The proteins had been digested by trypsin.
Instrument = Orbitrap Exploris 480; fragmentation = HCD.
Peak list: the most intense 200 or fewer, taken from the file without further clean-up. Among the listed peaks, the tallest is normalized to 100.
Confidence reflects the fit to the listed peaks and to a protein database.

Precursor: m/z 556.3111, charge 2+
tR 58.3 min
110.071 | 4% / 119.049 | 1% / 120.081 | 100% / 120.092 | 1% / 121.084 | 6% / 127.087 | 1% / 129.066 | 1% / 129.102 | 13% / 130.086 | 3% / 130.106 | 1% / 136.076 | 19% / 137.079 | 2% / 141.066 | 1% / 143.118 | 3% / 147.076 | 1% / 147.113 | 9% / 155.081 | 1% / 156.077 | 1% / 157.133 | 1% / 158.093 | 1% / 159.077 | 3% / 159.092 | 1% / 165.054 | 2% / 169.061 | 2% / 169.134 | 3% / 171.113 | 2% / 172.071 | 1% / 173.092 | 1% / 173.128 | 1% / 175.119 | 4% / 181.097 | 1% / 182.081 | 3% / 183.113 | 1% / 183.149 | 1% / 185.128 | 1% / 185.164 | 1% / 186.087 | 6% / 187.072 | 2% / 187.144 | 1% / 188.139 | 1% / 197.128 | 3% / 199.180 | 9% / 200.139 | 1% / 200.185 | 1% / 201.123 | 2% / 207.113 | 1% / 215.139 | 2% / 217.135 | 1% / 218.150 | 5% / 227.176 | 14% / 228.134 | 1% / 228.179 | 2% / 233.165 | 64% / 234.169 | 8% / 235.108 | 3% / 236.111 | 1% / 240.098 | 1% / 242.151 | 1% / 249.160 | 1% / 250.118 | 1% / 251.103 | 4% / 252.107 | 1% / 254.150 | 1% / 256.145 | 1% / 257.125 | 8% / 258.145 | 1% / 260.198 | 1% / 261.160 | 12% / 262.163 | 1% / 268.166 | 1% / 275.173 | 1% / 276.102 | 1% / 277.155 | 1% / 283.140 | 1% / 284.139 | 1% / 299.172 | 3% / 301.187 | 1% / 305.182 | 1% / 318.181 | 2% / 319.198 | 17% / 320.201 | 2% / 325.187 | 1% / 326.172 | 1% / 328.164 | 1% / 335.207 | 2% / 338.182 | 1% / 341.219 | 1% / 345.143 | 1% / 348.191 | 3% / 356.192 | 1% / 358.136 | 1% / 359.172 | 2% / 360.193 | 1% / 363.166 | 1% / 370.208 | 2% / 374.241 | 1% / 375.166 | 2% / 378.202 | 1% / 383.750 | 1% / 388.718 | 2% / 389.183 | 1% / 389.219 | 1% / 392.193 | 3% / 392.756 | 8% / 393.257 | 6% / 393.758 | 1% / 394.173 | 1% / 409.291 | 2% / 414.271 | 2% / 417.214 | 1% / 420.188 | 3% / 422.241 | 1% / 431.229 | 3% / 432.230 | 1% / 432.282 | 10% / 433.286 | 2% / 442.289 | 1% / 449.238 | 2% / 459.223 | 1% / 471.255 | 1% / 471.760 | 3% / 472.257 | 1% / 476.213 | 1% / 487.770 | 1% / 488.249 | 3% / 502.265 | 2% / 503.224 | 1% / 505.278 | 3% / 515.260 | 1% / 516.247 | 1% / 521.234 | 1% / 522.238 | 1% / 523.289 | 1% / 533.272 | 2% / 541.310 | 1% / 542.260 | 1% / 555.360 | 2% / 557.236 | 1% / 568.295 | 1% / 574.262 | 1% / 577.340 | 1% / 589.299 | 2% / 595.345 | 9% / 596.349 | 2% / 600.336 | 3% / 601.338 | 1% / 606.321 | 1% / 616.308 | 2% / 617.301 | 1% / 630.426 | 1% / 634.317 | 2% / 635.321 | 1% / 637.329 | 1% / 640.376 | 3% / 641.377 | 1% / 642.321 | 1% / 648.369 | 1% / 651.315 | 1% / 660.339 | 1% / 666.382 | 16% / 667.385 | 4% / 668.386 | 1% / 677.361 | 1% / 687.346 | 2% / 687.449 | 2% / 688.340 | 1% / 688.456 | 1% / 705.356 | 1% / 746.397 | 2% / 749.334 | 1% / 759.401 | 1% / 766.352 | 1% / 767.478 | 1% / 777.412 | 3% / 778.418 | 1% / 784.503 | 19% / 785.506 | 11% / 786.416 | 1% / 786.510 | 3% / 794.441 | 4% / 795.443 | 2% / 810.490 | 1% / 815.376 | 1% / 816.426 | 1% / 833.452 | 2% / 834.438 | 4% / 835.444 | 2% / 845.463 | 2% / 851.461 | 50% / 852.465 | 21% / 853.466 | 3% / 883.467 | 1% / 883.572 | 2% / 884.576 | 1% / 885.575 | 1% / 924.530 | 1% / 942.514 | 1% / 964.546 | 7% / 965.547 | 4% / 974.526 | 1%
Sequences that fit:
* FLGQAYLTAK (secure)
PTMs: none | Elemental formula: C53H82N12O14 | Matched intensity: 67% | Bonds covered: 9 of 9 | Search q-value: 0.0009 | Measured neutral mass: 1110.608 Da
Annotation:
120.081 → F immonium
121.084 → F immonium isotope
129.102 → y1-H2O
130.086 → y1-NH3
130.106 → y1-H2O isotope
136.076 → Y immonium
137.079 → Y immonium isotope
143.118 → int. LG-CO
147.113 → y1
155.081 → int. TA-H2O
158.093 → int. GQ-CO
171.113 → int. LG
173.092 → int. TA
186.087 → int. GQ
187.144 → int. LT-CO
197.128 → int. LT-H2O
200.139 → y2-H2O
201.123 → y2-NH3
207.113 → int. AY-CO
215.139 → int. LT
218.150 → y2
233.165 → a2
234.169 → a2 isotope
235.108 → int. AY
236.111 → int. AY isotope
249.160 → int. YL-CO
257.125 → int. GQA
261.160 → b2
262.163 → b2 isotope
277.155 → int. YL
299.172 → int. LGQ
301.187 → y3-H2O
318.181 → b3
319.198 → y3
320.201 → y3 isotope
348.191 → int. AYL
360.193 → int. YLT-H2O
363.166 → int. QAY
370.208 → int. LGQA
378.202 → int. YLT
388.718 → y7-H2O 2+
389.219 → y7-H2O 2+ isotope
414.271 → y4-H2O
420.188 → int. GQAY
432.282 → y4
433.286 → y4 isotope
449.238 → int. AYLT
577.340 → y5-H2O
595.345 → y5
596.349 → y5 isotope
648.369 → y6-H2O
666.382 → y6
667.385 → y6 isotope
668.386 → y6 2nd isotope
777.412 → y7-NH3
778.418 → y7-NH3 isotope
794.441 → y7
795.443 → y7 isotope
833.452 → y8-H2O
834.438 → y8-NH3
835.444 → y8-NH3 isotope
851.461 → y8
852.465 → y8 isotope
853.466 → y8 2nd isotope
964.546 → y9
965.547 → y9 isotope